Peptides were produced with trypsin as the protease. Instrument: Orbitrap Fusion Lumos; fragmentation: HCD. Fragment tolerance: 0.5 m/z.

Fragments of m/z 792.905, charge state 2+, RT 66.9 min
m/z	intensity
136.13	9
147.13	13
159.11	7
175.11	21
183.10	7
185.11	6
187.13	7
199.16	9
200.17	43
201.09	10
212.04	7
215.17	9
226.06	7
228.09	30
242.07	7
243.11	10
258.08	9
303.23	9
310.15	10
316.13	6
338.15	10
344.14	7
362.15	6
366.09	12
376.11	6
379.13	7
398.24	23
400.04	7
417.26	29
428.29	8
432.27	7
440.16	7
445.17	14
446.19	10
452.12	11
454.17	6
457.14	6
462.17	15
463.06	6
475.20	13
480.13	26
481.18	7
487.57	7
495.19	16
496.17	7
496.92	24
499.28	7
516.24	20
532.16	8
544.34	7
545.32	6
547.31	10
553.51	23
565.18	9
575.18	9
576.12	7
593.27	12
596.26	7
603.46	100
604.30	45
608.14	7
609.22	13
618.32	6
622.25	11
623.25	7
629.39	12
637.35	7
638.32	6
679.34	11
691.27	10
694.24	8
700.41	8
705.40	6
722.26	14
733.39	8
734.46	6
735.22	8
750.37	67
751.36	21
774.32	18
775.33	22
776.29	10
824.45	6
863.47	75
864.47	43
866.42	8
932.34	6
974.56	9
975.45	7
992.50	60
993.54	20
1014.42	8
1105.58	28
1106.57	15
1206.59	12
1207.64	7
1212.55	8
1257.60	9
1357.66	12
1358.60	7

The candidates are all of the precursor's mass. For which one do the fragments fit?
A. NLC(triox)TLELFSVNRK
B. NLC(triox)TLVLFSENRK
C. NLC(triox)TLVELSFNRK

A, NLC(triox)TLELFSVNRK. Matched b and y ions stand at 21 for A, 15 for B and 15 for C.

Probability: 90%
Assigned peaks: y5 603.46 | y7 863.47 | y6 750.37 | y8 992.50 | y5 iso1 604.30 | y7 iso1 864.47 | a2 200.17 | b2 228.09 | y3 417.26 | y9 1105.58 | b4 480.13 | y8^2 496.92 | y9^2 553.51 | y6 iso1 751.36 | y8 iso1 993.54 | y4 516.24 | y9 iso1 1106.57 | b4-18 462.17 | b6 722.26 | y1 147.13 | b5 593.27 | y11 1357.66 | y10 1206.59 | y11^2 679.34 | a4 452.12 | y2 303.23 | b5-18 575.18 | a5 565.18 | y6-17 733.39 | a6 694.24 | y7^2 432.27 | y11 iso1 1358.60 | b3 379.13 | y4-17 499.28 | y10 iso1 1207.64 | b4 iso1 481.18 | b3-17 362.15